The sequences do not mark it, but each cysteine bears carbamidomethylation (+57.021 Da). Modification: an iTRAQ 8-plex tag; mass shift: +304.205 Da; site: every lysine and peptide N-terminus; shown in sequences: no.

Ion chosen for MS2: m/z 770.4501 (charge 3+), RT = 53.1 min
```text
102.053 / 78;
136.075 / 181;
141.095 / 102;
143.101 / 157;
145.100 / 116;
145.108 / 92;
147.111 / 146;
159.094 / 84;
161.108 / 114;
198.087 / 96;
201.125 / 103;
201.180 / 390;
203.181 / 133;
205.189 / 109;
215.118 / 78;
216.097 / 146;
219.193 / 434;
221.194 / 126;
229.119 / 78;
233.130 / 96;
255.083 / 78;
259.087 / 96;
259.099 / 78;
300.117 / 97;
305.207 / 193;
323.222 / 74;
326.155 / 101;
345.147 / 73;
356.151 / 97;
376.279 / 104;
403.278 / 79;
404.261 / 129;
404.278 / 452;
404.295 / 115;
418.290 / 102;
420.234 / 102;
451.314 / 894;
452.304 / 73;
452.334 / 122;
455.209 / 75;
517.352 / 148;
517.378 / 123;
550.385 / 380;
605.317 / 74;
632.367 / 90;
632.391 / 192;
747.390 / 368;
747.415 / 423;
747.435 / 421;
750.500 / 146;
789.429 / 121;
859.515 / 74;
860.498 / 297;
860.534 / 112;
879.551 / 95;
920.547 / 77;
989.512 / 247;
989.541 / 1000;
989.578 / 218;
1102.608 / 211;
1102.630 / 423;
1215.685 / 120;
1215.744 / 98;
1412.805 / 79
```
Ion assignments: 451.314 y1 +K; 550.385 y2 +V; 750.500 y4 +SL; 879.551 y5 +E; 404.278 b1 +V; 632.391 b3 +LD; 747.415 b4 +D; 860.498 b5 +I; 989.541 b6 +E; 1102.630 b7 +L; 1412.805 b10-H2O; 376.279 a1; 102.053 E immonium
Likeliest peptide: VLDDIELLNTESLVK
Chance of being right: 0.99
Modified residues: only the fixed ones | Molecular formula: C89[13C]14H177N23[15N]2O33 | Monoisotopic mass: 2308.3351 Da | Matched intensity: 40% | Order not shown by the fragments: L2-D3, L8-T10, S12-L13

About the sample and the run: The sample analysed here came from Arachis hypogaea. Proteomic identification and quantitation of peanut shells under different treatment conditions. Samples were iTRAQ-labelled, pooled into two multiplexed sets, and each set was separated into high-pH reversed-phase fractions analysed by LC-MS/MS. Sample details: run type: fraction series; material: shell; extract: high-pH reversed-phase peptide fraction; itraq channels: mixed treatment conditions. Cleavage enzyme: trypsin. Spectra were acquired on TripleTOF 5600.